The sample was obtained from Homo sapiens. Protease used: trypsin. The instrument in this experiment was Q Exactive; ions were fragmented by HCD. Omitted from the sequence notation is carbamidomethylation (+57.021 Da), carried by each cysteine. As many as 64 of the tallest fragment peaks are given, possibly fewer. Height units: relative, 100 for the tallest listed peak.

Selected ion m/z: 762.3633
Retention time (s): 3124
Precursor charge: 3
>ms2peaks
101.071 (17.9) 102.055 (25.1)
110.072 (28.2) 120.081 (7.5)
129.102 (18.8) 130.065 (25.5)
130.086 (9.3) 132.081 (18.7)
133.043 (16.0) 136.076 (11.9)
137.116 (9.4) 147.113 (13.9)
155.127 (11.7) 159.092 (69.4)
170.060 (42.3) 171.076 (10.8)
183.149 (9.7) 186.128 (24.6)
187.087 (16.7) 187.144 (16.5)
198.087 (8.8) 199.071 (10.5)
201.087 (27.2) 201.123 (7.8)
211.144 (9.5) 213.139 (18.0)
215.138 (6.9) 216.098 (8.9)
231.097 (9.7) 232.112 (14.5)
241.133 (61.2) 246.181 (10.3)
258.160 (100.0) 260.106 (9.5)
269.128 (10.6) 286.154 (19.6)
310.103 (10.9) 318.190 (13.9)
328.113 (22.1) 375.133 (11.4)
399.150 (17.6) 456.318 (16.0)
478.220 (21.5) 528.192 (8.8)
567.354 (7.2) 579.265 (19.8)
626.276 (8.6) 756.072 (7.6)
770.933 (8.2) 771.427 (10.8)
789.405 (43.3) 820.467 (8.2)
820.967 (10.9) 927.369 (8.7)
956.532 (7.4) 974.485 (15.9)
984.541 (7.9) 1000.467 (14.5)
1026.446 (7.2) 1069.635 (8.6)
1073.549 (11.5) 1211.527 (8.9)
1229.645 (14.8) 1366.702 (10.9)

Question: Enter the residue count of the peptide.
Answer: A total of 19 residues.

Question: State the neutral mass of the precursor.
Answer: M = (m/z − 1.00728) × 3 = 2284.068 Da.

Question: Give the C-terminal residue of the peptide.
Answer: K (lysine).

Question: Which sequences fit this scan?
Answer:
* WVCVDCVHGVVGQPLTCYK[+8.0142]	almost certain

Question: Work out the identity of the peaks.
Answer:
imm Q 101.071
imm H 110.072
imm C(cam) 133.043
imm Y 136.076
y1-H2O 137.116
y1 155.127
imm W 159.092
a2 258.160
b2 286.154
y2 318.190
int CVD 375.133
y3 478.220
y4 579.265
y6 789.405
y8 974.485
y17^2 1000.467
y9 1073.549
y11 1229.645
y12 1366.702

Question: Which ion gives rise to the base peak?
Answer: mz=258.160; ion=a2; description=the first 2 residues (WV), charge 1+, minus CO

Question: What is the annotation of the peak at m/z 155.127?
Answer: The peak at m/z 155.127 is y1: the last residue (K), charge 1+.